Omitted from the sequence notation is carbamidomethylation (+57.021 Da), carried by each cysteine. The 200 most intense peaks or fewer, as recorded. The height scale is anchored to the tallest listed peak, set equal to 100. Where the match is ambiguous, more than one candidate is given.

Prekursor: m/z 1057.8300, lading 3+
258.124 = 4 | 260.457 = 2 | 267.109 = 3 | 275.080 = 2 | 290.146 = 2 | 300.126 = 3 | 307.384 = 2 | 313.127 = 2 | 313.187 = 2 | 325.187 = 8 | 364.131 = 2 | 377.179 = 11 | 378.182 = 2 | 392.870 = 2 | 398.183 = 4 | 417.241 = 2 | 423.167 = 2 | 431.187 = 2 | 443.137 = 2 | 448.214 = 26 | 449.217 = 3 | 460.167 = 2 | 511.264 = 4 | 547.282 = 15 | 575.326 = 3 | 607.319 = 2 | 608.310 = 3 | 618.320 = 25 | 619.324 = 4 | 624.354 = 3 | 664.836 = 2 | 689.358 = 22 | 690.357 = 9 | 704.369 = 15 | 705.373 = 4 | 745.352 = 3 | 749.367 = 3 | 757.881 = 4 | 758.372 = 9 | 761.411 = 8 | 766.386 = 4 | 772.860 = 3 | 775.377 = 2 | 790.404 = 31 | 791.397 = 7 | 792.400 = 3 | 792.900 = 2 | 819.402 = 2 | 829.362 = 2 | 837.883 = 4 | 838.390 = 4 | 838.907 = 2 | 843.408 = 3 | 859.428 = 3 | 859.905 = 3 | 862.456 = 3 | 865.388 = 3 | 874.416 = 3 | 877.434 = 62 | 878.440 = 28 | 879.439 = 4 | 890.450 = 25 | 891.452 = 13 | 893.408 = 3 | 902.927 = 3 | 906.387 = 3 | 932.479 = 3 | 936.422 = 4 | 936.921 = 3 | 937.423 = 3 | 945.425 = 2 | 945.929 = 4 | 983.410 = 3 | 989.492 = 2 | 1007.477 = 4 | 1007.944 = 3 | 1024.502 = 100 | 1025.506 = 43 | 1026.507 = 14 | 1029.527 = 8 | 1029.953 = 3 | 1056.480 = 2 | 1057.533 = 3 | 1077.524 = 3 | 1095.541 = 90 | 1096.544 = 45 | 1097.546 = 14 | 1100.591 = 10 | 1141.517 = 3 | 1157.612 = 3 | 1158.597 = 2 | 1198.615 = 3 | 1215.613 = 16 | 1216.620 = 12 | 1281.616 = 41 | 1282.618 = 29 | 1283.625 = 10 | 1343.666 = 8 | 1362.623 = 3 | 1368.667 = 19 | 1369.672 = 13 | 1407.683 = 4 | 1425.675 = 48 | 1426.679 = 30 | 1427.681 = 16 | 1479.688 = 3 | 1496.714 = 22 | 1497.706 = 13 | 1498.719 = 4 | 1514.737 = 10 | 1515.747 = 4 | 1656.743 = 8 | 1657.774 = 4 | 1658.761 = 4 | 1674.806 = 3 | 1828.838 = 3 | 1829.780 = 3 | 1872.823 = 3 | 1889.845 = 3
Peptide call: WPNLIHEPLDQGNCAGSWAFSTAAVASDR via the M+1 peak 90%
Modifications: only the fixed ones
Elemental formula: C139H204N40O44S
Monoisotopic mass: 3169.4676 Da
Explained intensity: 89%
Backbone bonds with an ion: 23 of 28
Species: Homo sapiens
Measured neutral mass: 3170.468 Da (M+1 peak)
Order taken from the database: W1-N3, P8-L9, G12-N13, D28-R29
What each peak is: 258.12 is internal WA, 267.11 is internal HE, 275.08 is internal NC, 290.15 is y2+, 313.19 is internal AAVA, 325.19 is internal PNL, 377.18 is y3+, 378.18 is y3+ 13C, 398.18 is b3+, 431.19 is y4-NH3+, 448.21 is y4+, 449.22 is y4+ 13C, 511.26 is b4+, 547.28 is y5+, 575.33 is internal PNLIH, 607.32 is b5-NH3+, 608.31 is b10++, 618.32 is y6+, 619.32 is y6+ 13C, 624.35 is b5+, 689.36 is y7+, 690.36 is y7+ 13C, 704.37 is internal PNLIHE, 705.37 is internal PNLIHE 13C, 749.37 is b13-NH3++, 757.88 is b13++, 761.41 is b6+, 790.40 is y8+, 829.36 is b14-NH3++, 837.88 is b14++, 838.39 is b14++ 13C, 859.43 is y9-H2O+, 862.46 is a7+, 877.43 is y9+, 878.44 is y9+ 13C, 879.44 is y9+ 13C2, 890.45 is b7+, 891.45 is b7+ 13C, 893.41 is b16-NH3++, 936.42 is b17-H2O++, 936.92 is b17-H2O++ 13C, 937.42 is b17-H2O++ 13C2, 945.43 is b17++, 945.93 is b17++ 13C, 1007.48 is y10-NH3+, 1024.50 is y10+, 1025.51 is y10+ 13C, 1026.51 is y10+ 13C2, 1029.95 is b18-NH3++, 1077.52 is y11-H2O+, 1095.54 is y11+, 1096.54 is y11+ 13C, 1097.55 is y11+ 13C2, 1100.59 is b9+, 1215.61 is b10+, 1216.62 is b10+ 13C, 1281.62 is y12+, 1282.62 is y12+ 13C, 1283.63 is y12+ 13C2, 1343.67 is b11+, 1368.67 is y13+, 1369.67 is y13+ 13C, 1407.68 is y14-H2O+, 1425.68 is y14+, 1426.68 is y14+ 13C, 1427.68 is y14+ 13C2, 1479.69 is y15-NH3+, 1496.71 is y15+, 1497.71 is y15+ 13C, 1498.72 is y15+ 13C2, 1514.74 is b13+, 1515.75 is b13+ 13C, 1656.74 is y16+, 1872.82 is b17-NH3+, 1889.85 is b17+

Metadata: Sample: Homo sapiens. Experimental condition: material: saphenous vein tissue; clinical group: normal saphenous vein; extract: 4 M guanidine hydrochloride extract. Enzyme used for proteolysis: trypsin. These are HCD spectra.